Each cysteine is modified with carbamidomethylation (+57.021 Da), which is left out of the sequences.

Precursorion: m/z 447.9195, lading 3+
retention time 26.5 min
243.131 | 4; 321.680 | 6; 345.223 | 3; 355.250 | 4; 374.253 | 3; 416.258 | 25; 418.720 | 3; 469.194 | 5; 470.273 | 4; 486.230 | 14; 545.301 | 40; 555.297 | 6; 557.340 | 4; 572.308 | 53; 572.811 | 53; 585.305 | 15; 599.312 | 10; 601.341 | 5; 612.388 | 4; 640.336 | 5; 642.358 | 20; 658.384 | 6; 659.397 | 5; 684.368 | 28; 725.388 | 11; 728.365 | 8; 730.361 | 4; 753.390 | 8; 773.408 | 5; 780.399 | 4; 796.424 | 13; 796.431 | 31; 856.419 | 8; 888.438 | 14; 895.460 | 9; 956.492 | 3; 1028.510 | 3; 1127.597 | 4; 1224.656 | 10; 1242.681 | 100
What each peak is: 416.258 is y3, 545.301 is y4, 658.384 is y5, 773.408 is y6, 888.438 is y7, 572.308 is y9 2+, 1242.681 is y10, 684.368 is b6, 1224.656 is y10-H2O, 243.131 is int IE, 470.273 is int VVRD, 486.230 is int VRDD, 572.811 is y9 2+ M+1
Candidate: VVVRDDIEQIR
Posterior probability: 99%
Modifications: none
Error: -3.4 ppm
Bond coverage: 7 of 10
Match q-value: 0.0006
Species: Caulobacter vibrioides

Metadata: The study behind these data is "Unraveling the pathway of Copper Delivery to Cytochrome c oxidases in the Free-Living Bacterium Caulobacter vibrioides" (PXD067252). The sample originates from Caulobacter vibrioides NA1000. Recorded for this sample: strain: NA1000; material: whole cells. Proteins were digested with trypsin. Source instrument: timsTOF Pro.